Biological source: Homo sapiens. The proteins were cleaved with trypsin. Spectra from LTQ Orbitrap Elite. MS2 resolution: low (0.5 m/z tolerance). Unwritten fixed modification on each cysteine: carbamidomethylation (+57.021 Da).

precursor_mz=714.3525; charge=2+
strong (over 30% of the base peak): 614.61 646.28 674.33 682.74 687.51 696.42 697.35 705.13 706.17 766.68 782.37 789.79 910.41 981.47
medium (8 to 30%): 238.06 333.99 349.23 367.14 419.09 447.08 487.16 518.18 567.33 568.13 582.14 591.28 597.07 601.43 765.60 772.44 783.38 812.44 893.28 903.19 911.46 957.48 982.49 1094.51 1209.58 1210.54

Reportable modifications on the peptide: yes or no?
Yes, specifically oxidation on M2 and a SILAC label on K14.

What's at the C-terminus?
Lysine, i.e. K.

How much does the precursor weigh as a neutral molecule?
Multiplying (m/z − 1.00728) by 2 gives a neutral mass of 1426.690 Da.

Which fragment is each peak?
y2 238.06; y3 367.14; y5 567.33; y8 782.37; y9 910.41; y10 981.47; y11 1094.51; y12 1209.58; b3 333.99; b4 447.08; b5 518.18; b6 646.28; y3-18 349.23; a4 419.09; prec-18^2 705.13; prec-17^2 706.17; y8 iso1 783.38; y9 iso1 911.46; y10 iso1 982.49

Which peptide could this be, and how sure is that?
AM(ox)DLAQAGSTVESK(+4)
Confidence: 99%

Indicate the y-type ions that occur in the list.
y2, y3, y5, y8, y9, y10, y11 and y12.

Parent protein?
RRP12-like protein (RRP12, Q5JTH9), residues 600 to 613.

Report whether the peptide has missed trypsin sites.
Zero missed sites.